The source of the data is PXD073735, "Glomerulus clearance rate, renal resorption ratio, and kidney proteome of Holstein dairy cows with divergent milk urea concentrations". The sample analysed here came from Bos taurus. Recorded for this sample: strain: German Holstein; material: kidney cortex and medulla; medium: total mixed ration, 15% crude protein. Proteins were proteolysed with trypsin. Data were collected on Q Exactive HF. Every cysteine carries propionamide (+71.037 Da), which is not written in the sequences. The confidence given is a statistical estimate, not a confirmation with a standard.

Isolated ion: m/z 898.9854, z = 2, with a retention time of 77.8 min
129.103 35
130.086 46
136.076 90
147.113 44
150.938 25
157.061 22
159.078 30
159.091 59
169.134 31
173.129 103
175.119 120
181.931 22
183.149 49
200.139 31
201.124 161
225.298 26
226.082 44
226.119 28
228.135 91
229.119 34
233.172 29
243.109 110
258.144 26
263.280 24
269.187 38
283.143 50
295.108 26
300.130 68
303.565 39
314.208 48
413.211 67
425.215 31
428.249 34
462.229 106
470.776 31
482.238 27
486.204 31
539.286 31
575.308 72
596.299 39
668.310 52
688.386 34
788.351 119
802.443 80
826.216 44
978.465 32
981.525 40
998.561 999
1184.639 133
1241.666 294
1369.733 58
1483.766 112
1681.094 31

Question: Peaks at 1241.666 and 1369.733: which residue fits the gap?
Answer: For a gap of 128.067, the match is glutamine (Q), with residue mass 128.059.

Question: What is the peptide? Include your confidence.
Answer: SLINQGWPVNLITADR [99%]

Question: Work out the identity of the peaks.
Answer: 159.091 is imm W; 173.129 is a2; 175.119 is y1; 200.139 is int(IN-CO); 201.124 is b2; 228.135 is int(IN); 243.109 is int(NQ); 300.130 is int(NQG); 314.208 is b3; 413.211 is int(INQG); 428.249 is b4; 462.229 is y4; 539.286 is b5-NH3; 575.308 is y5; 596.299 is b6-NH3; 802.443 is y7; 981.525 is y9-NH3; 998.561 is y9; 1184.639 is y10; 1241.666 is y11; 1369.733 is y12; 1483.766 is y13

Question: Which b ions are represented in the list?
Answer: b2, b3 and b4.

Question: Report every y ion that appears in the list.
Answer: y1, y4, y5, y7, y9, y10, y11, y12 and y13.

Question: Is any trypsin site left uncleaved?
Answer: Count: 0.